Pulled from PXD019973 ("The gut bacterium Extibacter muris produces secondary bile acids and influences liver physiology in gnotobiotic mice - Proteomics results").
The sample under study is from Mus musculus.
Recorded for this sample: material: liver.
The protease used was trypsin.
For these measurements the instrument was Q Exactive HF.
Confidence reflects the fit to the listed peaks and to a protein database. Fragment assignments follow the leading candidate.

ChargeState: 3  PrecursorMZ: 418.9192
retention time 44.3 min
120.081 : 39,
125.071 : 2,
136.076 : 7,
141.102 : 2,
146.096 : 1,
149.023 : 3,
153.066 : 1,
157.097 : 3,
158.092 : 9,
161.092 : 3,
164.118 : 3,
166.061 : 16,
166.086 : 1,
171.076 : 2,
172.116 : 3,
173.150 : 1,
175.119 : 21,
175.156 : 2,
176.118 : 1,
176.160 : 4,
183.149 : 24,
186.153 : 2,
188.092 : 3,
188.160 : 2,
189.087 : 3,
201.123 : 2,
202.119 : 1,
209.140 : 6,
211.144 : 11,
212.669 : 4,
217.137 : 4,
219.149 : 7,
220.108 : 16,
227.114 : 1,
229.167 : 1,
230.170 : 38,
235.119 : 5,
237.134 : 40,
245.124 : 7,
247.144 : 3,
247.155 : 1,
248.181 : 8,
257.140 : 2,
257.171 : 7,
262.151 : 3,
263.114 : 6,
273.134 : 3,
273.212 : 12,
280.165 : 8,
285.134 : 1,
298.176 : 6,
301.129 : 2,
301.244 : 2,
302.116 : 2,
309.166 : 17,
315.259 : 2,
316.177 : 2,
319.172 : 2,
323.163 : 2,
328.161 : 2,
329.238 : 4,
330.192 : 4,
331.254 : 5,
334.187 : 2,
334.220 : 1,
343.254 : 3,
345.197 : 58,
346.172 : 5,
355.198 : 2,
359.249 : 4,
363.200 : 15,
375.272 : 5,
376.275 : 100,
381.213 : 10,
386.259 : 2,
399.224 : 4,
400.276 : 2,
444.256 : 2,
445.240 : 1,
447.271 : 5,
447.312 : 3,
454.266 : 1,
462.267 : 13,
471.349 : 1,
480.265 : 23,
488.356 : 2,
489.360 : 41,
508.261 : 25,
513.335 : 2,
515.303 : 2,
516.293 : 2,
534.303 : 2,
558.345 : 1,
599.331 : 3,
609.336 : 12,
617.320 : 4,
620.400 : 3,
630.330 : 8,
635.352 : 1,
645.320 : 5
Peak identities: 376.275: y1 +K[TMT6plex], 489.360: y2 +I, 620.400: y3 +M, 237.134: b2 +VH, 334.187: b3 +P, 447.271: b4 +I, 534.303: b5 +S, 635.352: b6 +T, 359.249: y1-17, 471.349: y2-18, 316.177: b3-18, 516.293: b5-18, 209.140: a2, 280.165: internal PIS-18, 298.176: internal PIS, 399.224: internal PIST, 230.170: intact tag
Candidate: VHPISTMIK[TMT6plex], 99%
Mods: a TMT 6/10/11-plex tag on K9
Calculated mass: 1253.7369 Da
Explained intensity: 33%
Bond coverage: 7 of 8
Source protein: L-lactate dehydrogenase A chain (Ldha, P06151)
Position in protein: 270-278
Taxon: Mus musculus
Order not shown by the fragments: V1-H2